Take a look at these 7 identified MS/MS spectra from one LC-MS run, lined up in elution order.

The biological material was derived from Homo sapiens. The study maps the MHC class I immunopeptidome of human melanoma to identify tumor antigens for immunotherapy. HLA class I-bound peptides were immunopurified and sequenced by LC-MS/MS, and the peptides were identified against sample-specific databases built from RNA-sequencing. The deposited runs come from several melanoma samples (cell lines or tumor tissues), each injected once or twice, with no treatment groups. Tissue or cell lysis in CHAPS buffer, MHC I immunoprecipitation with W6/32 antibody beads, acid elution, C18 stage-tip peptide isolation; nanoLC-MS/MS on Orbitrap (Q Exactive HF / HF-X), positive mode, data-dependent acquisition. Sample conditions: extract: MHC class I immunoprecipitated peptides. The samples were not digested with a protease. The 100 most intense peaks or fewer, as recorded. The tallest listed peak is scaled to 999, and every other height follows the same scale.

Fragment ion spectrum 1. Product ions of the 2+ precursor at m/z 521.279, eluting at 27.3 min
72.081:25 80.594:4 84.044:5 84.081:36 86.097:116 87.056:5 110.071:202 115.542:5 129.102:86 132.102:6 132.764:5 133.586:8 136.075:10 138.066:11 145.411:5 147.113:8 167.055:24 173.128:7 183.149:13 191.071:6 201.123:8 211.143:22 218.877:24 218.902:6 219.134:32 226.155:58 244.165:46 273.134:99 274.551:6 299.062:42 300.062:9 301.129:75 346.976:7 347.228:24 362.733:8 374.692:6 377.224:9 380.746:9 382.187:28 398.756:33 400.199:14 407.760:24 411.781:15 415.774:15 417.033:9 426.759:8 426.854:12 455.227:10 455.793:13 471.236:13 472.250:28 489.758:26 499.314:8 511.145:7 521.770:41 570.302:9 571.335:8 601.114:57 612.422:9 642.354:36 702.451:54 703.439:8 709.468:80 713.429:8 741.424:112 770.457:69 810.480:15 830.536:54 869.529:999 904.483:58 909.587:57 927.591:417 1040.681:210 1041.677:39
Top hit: HYVAVNNPK (confident)
Modified residues: none; Theoretical neutral mass: 1040.5403 Da; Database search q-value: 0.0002
What each peak is: 147.11 -> y1, 244.17 -> y2, 472.25 -> y4, 642.35 -> y6, 741.42 -> y7, 904.48 -> y8, 301.13 -> b2, 400.20 -> b3, 471.24 -> b4, 570.30 -> b5, 129.10 -> y1-H2O, 226.16 -> y2-H2O, 455.23 -> y4-NH3, 382.19 -> b3-H2O, 273.13 -> a2, 72.08 -> immonium V, 84.08 -> immonium K-NH3, 87.06 -> immonium N, 110.07 -> immonium H, 136.08 -> immonium Y

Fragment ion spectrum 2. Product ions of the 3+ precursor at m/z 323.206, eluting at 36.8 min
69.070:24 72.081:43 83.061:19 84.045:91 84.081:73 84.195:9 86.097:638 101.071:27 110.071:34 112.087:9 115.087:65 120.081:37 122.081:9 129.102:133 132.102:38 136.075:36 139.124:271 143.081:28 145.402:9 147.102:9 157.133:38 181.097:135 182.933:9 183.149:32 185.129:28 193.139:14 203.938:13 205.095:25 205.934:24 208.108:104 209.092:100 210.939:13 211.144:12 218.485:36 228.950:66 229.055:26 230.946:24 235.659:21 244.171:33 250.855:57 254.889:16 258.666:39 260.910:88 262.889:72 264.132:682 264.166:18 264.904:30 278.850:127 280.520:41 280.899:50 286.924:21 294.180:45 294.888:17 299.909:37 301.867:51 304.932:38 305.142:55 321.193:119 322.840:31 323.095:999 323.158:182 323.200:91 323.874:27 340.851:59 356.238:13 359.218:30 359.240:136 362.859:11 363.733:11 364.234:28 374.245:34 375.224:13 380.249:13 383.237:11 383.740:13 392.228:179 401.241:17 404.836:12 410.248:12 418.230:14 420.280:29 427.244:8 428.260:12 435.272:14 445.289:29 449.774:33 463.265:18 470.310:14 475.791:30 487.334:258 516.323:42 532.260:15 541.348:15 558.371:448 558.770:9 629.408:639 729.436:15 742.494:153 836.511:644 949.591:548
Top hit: QPLAAKRAL (confident)
Modified residues: none; Theoretical neutral mass: 966.5974 Da; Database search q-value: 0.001
What each peak is: 132.10 -> y1, 359.24 -> y3, 487.33 -> y4, 244.17 -> y4^2, 558.37 -> y5, 629.41 -> y6, 742.49 -> y7, 420.28 -> y8^2, 280.52 -> y8^3, 383.24 -> b7^2, 836.51 -> b8, 185.13 -> y2-H2O, 470.31 -> y4-NH3, 235.66 -> y4-NH3^2, 541.35 -> y5-NH3, 208.11 -> b2-H2O, 209.09 -> b2-NH3, 321.19 -> b3-H2O, 392.23 -> b4-H2O, 463.27 -> b5-H2O, 410.25 -> b8-NH3^2, 101.07 -> a1, 115.09 -> int(AA-CO), 143.08 -> int(AA), 183.15 -> int(PL-CO), 211.14 -> int(PL), 356.24 -> int(AKR), 84.05 -> immonium Q-NH3, 84.08 -> immonium K-NH3, 86.10 -> immonium L/I, 112.09 -> immonium R-NH3

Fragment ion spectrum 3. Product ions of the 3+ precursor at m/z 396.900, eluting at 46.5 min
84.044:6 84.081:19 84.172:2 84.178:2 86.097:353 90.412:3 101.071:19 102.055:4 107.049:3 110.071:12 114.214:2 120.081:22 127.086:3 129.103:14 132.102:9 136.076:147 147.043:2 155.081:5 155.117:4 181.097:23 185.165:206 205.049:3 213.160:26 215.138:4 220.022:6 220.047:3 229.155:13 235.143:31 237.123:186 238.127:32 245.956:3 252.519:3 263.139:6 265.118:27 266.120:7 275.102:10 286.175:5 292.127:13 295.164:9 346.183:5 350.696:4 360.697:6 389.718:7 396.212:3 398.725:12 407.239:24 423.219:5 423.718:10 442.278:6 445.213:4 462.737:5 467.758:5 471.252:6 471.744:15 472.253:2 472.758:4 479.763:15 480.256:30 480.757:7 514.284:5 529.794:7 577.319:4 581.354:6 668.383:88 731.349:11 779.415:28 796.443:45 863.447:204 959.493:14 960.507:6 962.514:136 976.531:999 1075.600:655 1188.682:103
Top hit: LVYQSRRGPL (fairly confident)
Modified residues: none; Theoretical neutral mass: 1187.6775 Da; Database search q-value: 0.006
What each peak is: 132.10 -> y1, 229.16 -> y2, 286.18 -> y3, 442.28 -> y4, 407.24 -> y7^2, 976.53 -> y8, 1075.60 -> y9, 213.16 -> b2, 581.35 -> y5-NH3, 668.38 -> y6-NH3, 796.44 -> y7-NH3, 398.73 -> y7-NH3^2, 479.76 -> y8-H2O^2, 480.26 -> y8-NH3^2, 529.79 -> y9-NH3^2, 185.17 -> a2, 1188.68 -> precursor, 127.09 -> int(GP-CO), 155.08 -> int(GP), 235.14 -> int(VY-CO), 263.14 -> int(VY), 292.13 -> int(YQ), 84.04 -> immonium Q-NH3, 86.10 -> immonium L/I, 101.07 -> immonium Q, 136.08 -> immonium Y, 480.76 -> y8-NH3^2 13C

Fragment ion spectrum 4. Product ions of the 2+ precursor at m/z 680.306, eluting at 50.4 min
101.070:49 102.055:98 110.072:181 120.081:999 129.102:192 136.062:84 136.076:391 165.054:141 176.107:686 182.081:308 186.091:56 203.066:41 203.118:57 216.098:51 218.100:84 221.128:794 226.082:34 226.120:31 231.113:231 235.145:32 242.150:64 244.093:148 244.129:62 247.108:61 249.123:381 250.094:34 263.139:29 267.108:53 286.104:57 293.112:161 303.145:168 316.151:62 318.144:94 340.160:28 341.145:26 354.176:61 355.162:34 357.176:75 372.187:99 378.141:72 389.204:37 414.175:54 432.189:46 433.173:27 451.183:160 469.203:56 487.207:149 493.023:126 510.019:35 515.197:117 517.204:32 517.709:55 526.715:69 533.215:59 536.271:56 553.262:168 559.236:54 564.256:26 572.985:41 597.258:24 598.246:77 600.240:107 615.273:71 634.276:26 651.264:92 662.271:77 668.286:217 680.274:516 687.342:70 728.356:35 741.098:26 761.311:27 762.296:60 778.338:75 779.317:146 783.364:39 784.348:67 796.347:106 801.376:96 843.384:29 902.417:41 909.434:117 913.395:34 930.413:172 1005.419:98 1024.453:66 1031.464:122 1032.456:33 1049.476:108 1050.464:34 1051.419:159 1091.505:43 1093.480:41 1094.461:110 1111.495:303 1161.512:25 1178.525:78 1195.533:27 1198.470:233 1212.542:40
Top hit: FTSDLQDKNEY (confident)
Modified residues: none; Theoretical neutral mass: 1358.5990 Da; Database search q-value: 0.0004
What each peak is: 182.08 -> y1, 553.26 -> y4, 668.29 -> y5, 796.35 -> y6, 909.43 -> y7, 1024.45 -> y8, 1111.50 -> y9, 1212.54 -> y10, 249.12 -> b2, 451.18 -> b4, 564.26 -> b5, 1049.48 -> b9, 1178.53 -> b10, 293.11 -> y2-H2O, 651.26 -> y5-NH3, 778.34 -> y6-H2O, 779.32 -> y6-NH3, 1093.48 -> y9-H2O, 1094.46 -> y9-NH3, 1195.53 -> y10-NH3, 231.11 -> b2-H2O, 318.14 -> b3-H2O, 433.17 -> b4-H2O, 1031.46 -> b9-H2O, 1161.51 -> b10-NH3, 221.13 -> a2, 536.27 -> a5, 203.07 -> int(SD), 216.10 -> int(QD-CO), 242.15 -> int(LQ), 244.09 -> int(QD), 244.13 -> int(DK), 316.15 -> int(SDL), 357.18 -> int(DLQ), 372.19 -> int(QDK), 101.07 -> immonium Q, 102.06 -> immonium E, 120.08 -> immonium F, 136.08 -> immonium Y

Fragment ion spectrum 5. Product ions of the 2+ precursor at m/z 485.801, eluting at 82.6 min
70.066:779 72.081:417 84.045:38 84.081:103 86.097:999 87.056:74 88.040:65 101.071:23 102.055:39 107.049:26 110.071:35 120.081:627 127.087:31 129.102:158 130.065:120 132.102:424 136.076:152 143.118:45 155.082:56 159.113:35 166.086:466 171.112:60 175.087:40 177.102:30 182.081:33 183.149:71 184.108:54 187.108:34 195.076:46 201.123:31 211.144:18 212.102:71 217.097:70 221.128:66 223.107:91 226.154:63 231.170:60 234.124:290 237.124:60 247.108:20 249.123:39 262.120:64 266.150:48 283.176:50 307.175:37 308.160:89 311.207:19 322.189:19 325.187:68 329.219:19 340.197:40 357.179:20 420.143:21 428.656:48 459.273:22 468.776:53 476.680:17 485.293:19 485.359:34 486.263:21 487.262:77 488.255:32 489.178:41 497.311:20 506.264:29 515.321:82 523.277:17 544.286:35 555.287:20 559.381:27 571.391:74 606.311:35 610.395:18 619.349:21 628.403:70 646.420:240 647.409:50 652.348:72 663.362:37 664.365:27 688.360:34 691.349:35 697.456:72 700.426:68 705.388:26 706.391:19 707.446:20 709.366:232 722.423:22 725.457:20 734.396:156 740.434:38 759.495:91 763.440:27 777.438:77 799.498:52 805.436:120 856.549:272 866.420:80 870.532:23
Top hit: NPLSKLSVL (confident)
Modified residues: none; Theoretical neutral mass: 969.5859 Da; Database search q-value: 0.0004
What each peak is: 132.10 -> y1, 231.17 -> y2, 559.38 -> y5, 646.42 -> y6, 759.50 -> y7, 856.55 -> y8, 212.10 -> b2, 325.19 -> b3, 740.43 -> b7, 628.40 -> y6-H2O, 195.08 -> b2-NH3, 307.18 -> b3-H2O, 308.16 -> b3-NH3, 722.42 -> b7-H2O, 87.06 -> a1, 184.11 -> a2, 159.11 -> int(SV-CO), 183.15 -> int(PL-CO), 187.11 -> int(SV), 201.12 -> int(LS), 211.14 -> int(PL), 311.21 -> int(LSK-H2O), 329.22 -> int(LSK), 70.07 -> immonium P, 72.08 -> immonium V, 84.08 -> immonium K-NH3, 86.10 -> immonium L/I
Another precursor seems to contribute: KPGPPWAAF (2+), giving 166.09 -> y1, 226.15 -> b2, 237.12 -> y2, 283.18 -> b3, 663.36 -> b6, 734.40 -> b7, 805.44 -> b8

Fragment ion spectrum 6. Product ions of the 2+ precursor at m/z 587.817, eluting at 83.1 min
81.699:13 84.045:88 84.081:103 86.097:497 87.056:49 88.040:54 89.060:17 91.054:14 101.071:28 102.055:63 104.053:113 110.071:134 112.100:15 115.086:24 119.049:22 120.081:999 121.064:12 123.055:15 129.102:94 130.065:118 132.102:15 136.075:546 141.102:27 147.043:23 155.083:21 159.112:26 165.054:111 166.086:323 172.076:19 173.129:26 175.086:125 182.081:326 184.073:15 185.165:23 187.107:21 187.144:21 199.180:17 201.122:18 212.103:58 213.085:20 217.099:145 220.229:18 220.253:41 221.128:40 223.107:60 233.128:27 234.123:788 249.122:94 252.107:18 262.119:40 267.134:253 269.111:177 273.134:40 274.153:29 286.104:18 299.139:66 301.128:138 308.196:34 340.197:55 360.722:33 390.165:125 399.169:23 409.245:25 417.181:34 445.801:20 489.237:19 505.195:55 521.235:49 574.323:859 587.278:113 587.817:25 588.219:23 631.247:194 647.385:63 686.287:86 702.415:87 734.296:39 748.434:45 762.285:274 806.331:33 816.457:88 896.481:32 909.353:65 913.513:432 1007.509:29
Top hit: NFPNKPPLTF (confident)
Modified residues: none; Theoretical neutral mass: 1173.6182 Da; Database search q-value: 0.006
What each peak is: 166.09 -> y1, 267.13 -> y2, 574.32 -> y5, 702.42 -> y6, 816.46 -> y7, 913.51 -> y8, 262.12 -> b2, 249.12 -> y2-H2O, 896.48 -> y8-NH3, 87.06 -> a1, 234.12 -> a2, 587.82 -> precursor^2, 212.10 -> int(PN), 308.20 -> int(PPL), 340.20 -> int(PNK), 409.25 -> int(PPLT), 647.39 -> int(PNKPPL), 84.08 -> immonium K-NH3, 86.10 -> immonium L/I, 120.08 -> immonium F

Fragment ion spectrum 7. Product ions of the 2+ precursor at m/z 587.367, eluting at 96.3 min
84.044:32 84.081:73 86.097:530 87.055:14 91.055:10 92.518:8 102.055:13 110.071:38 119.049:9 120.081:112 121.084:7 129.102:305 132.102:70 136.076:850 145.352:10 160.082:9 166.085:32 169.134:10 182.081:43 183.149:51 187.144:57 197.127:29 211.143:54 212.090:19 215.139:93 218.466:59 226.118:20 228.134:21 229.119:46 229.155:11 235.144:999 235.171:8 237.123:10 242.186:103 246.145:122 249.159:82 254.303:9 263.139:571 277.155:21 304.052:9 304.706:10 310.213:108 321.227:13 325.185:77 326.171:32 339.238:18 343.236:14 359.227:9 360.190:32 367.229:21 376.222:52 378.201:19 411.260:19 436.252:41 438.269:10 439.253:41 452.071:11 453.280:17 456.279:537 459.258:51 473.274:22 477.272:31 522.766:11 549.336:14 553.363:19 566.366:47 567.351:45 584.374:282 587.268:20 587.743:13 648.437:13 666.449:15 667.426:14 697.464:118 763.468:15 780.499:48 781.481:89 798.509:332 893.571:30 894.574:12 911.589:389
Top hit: VYLTIKPLNL (confident)
Modified residues: none; Theoretical neutral mass: 1172.7169 Da; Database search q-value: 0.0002
What each peak is: 132.10 -> y1, 246.15 -> y2, 359.23 -> y3, 456.28 -> y4, 584.37 -> y5, 697.46 -> y6, 798.51 -> y7, 911.59 -> y8, 263.14 -> b2, 376.22 -> b3, 477.27 -> b4, 228.13 -> y2-H2O, 229.12 -> y2-NH3, 438.27 -> y4-H2O, 439.25 -> y4-NH3, 567.35 -> y5-NH3, 780.50 -> y7-H2O, 781.48 -> y7-NH3, 893.57 -> y8-H2O, 459.26 -> b4-H2O, 235.14 -> a2, 183.15 -> int(PL-CO), 187.14 -> int(LT-CO), 197.13 -> int(LT-H2O), 211.14 -> int(PL), 215.14 -> int(LT), 242.19 -> int(IK), 249.16 -> int(YL-CO), 277.16 -> int(YL), 325.19 -> int(PLN), 339.24 -> int(IKP), 343.24 -> int(TIK), 360.19 -> int(YLT-H2O), 378.20 -> int(YLT), 453.28 -> int(KPLN), 84.08 -> immonium K-NH3, 86.10 -> immonium L/I, 87.06 -> immonium N, 136.08 -> immonium Y, 894.57 -> y8-H2O 13C